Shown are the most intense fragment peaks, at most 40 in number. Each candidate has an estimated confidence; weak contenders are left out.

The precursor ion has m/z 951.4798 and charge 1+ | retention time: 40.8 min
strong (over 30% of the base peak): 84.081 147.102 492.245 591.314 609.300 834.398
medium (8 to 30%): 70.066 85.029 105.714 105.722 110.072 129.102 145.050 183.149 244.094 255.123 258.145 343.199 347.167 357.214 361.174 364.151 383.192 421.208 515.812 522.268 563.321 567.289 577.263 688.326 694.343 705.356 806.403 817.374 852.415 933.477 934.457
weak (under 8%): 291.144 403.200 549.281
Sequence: KEYAVNEV
Est. probability: 99%
Mods: none; Chemical formula: C42H66N10O15; Calculated monoisotopic mass: 950.4709 Da; Error: +1.7 ppm; Intensity explained: 60%; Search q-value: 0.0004; Residues whose order the peaks leave open: K1-E2
Peak annotations: 84.081 [Imm-K-NH3]; 244.094 [int(NE)]; 258.145 [b2]; 361.174 [y3]; 364.151 [int(EYA)]; 421.208 [b3]; 492.245 [b4]; 563.321 [a5]; 591.314 [b5]; 688.326 [b6-NH3]; 694.343 [y6]; 705.356 [b6]; 806.403 [a7]; 817.374 [b7-NH3]; 834.398 [b7]; 933.477 [precursor-H2O]; 934.457 [precursor-NH3]

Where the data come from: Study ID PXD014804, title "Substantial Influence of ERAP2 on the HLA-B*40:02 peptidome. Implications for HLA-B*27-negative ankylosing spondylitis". The sample was taken from Homo sapiens. Sample conditions: strain: HMy2.C1R transfected with HLA-B*40:02; material: B lymphoblastoid cells; extract: HLA class I-bound peptides (W6/32 immunoaffinity, acid elution). The peptides were analyzed without enzymatic digestion. Instrument: Q Exactive, HCD.